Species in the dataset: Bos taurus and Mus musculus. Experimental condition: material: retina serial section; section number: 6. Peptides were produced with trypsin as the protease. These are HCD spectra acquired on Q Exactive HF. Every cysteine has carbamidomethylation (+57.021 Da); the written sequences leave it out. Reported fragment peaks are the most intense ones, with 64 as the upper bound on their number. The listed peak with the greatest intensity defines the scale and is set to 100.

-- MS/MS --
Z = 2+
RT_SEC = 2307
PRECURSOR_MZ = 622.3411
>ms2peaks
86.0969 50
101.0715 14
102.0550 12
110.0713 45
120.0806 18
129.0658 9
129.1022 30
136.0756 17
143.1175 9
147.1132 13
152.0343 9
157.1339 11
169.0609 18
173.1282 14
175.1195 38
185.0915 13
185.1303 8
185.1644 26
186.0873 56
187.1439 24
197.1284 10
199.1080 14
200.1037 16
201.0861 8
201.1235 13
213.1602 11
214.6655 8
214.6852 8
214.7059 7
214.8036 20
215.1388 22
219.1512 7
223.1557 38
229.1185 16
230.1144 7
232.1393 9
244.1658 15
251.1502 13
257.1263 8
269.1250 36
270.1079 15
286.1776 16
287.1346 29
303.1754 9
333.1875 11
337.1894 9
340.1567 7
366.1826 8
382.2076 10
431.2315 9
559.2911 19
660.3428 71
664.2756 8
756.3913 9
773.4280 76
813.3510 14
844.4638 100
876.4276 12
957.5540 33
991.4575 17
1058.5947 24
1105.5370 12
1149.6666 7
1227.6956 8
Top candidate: GQTLALTQQQR
Confidence: near certain
Modifications: none | Formula: C51H90N18O18 | Theoretical neutral mass: 1242.6680 Da | Error: -0.3 ppm | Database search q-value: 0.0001 | Protein: Calcium-transporting ATPase type 2C member 1 (Atp2c1, Q80XR2) | Position in protein: 496-506 | Neutral mass: 1242.668 Da | Stretches of unproven order: G1-Q2
Assigned peaks:
imm(L/I): 86.0969
imm(Q): 101.0715
internal LA-CO: 157.1339
b2-NH3: 169.0609
y1: 175.1195
internal LA: 185.1303
b2: 186.0873
internal TL-CO: 187.1439
internal TL-H2O: 197.1284
internal TL: 215.1388
internal QT: 230.1144
internal QQ: 257.1263
b3-H2O: 269.1250
b3-NH3: 270.1079
internal TLA: 286.1776
b3: 287.1346
y2: 303.1754
b4-H2O: 382.2076
y3: 431.2315
y4: 559.2911
y5: 660.3428
y6-NH3: 756.3913
y6: 773.4280
y7: 844.4638
y8: 957.5540
y9: 1058.5947